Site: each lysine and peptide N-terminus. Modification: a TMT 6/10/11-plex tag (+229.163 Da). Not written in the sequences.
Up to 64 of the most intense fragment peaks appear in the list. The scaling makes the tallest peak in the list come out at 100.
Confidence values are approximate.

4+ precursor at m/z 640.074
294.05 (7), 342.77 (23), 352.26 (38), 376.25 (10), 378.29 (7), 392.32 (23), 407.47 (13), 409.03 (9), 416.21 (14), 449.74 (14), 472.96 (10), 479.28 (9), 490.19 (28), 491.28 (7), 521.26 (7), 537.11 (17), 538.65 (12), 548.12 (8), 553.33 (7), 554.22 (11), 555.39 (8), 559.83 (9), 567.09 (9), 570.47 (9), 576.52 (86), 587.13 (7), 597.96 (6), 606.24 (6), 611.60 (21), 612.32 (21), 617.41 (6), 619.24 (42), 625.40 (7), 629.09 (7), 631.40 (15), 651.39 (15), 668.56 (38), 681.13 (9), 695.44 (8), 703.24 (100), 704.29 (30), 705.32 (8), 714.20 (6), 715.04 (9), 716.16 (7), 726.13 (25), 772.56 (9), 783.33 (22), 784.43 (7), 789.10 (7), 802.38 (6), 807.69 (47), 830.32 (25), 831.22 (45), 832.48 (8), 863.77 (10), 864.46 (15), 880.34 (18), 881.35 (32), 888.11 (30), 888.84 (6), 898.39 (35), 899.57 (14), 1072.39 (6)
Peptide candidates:
- EMPPVDPNILDYIQPSTQDR | near certain
Elemental formula: C109[13C]4H178N27[15N]O37S; Calculated mass: 2556.2733 Da; Bond coverage: 9 of 19; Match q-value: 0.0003; Taxon: Homo sapiens; Neutral mass: 2556.267 Da
Fragment ions:
mz,ion
352.26,y6++
416.21,y7++
490.19,b2
491.28,b2 iso1
554.22,y9++
587.13,b3
606.24,y5
668.56,b10++ or y11++
703.24,y6
704.29,y6 iso1
726.13,b11++
783.33,b5
784.43,b5 iso1
807.69,b12++
830.32,y14++
831.22,y7
863.77,b13++
880.34,b6-H2O
888.11,y15++
898.39,b6
899.57,b6 iso1

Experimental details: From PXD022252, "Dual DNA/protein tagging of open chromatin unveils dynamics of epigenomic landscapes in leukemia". The specimen is from Homo sapiens. Experimental condition: material: nuclear lysate; extract: streptavidin enrichment of biotin-tagged chromatin proteins. Enzyme: trypsin. The measurements used LTQ Orbitrap as the mass spectrometer and CID for fragmentation. Fragment tolerance: 0.5 m/z.